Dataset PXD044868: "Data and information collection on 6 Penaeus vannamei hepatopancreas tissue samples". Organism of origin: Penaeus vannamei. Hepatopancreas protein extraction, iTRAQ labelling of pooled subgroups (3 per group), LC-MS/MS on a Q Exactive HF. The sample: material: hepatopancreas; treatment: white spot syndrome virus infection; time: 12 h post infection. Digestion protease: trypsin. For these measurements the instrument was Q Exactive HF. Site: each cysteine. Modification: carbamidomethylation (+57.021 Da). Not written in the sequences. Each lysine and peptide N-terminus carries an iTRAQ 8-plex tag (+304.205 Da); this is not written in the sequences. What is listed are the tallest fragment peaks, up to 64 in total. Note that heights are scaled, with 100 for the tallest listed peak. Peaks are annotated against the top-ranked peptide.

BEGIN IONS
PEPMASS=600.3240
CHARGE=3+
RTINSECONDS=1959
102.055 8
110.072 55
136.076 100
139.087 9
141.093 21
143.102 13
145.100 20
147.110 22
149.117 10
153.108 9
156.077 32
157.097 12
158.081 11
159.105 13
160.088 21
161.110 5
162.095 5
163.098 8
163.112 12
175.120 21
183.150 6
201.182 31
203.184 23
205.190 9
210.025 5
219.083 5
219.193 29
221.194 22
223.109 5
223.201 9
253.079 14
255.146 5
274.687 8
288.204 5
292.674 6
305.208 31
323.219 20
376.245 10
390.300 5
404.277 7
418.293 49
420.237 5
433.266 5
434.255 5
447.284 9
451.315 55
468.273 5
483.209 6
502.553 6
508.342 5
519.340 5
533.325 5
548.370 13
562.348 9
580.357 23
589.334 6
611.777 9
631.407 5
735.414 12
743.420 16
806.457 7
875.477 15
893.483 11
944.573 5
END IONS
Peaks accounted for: 451.315 is y1; 580.357 is y2; 743.420 is y3; 418.293 is b1; 519.340 is b2; 735.414 is b4; 806.457 is b5; 893.483 is b6; 562.348 is y2-H2O; 875.477 is b6-H2O; 390.300 is a1; 102.055 is imm. E; 136.076 is imm. Y; 305.208 is tag ion
Leading candidate: LTTDASYYEK
Confidence in the match: almost certain
Modified residues: only the fixed ones | Formula: C67[13C]14H127N17[15N]2O26 | Theoretical neutral mass: 1797.9610 Da | Precursor error: -6.0 ppm